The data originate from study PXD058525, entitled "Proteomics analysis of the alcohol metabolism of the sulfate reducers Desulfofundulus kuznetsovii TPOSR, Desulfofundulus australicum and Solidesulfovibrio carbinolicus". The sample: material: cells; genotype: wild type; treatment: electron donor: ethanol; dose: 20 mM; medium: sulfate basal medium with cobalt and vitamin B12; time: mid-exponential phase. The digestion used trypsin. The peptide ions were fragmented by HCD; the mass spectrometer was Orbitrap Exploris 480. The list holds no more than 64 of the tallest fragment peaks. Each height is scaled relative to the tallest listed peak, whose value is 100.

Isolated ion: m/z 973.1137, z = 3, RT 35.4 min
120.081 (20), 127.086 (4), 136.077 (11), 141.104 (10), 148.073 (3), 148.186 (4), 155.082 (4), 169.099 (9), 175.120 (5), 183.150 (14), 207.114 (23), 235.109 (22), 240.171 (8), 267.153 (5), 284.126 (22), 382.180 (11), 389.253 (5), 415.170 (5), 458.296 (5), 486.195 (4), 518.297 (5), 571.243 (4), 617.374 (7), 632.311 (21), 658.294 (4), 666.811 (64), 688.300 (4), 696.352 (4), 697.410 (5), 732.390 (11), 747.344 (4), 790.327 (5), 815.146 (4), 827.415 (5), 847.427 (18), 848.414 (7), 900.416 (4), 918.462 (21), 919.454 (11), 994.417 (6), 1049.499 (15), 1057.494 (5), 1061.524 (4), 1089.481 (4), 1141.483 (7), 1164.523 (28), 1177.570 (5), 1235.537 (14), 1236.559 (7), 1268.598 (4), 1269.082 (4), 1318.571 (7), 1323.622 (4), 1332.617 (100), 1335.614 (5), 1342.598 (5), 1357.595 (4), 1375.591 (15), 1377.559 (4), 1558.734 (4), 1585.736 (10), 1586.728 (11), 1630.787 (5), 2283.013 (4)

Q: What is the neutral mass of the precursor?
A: From (m/z − 1.00728) × 3 we get 2916.319 Da.

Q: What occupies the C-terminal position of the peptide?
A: That is arginine (R).

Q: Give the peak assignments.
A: 175.12: y1 | 389.25: y3 | 518.30: y4 | 617.37: y5 | 732.39: y6 | 847.43: y7 | 918.46: y8 | 1049.50: y9 | 1164.52: y10 | 1332.62: y12 | 666.81: y12^2+ | 1268.60: y24^2+ | 235.11: b2 | 382.18: b3 | 1318.57: b12 | 1375.59: b13 | 688.30: b13^2+ | 1585.74: b15 | 658.29: y12-NH3^2+ | 1357.60: b13-H2O | 2283.01: b22-H2O | 207.11: a2 | 127.09: int GP-CO | 141.10: int PA-CO | 155.08: int GP | 169.10: int PA | 284.13: int EGP | 415.17: int PADM | 120.08: immonium F | 136.08: immonium Y | 1586.73: b15 isotope

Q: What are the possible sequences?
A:
#1 AYFFDDKGGSTEGPIPADMADDVETLR (confidence 99%)

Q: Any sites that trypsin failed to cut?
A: 1, on the C-terminal side of K7.

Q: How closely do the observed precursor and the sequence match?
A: The calculated m/z equals 973.1114; accordingly, the error equals +2.4 ppm.

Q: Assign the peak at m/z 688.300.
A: m/z 688.300 = b13^2+; the first 13 residues (AYFFDDKGGSTEG), charge 2+.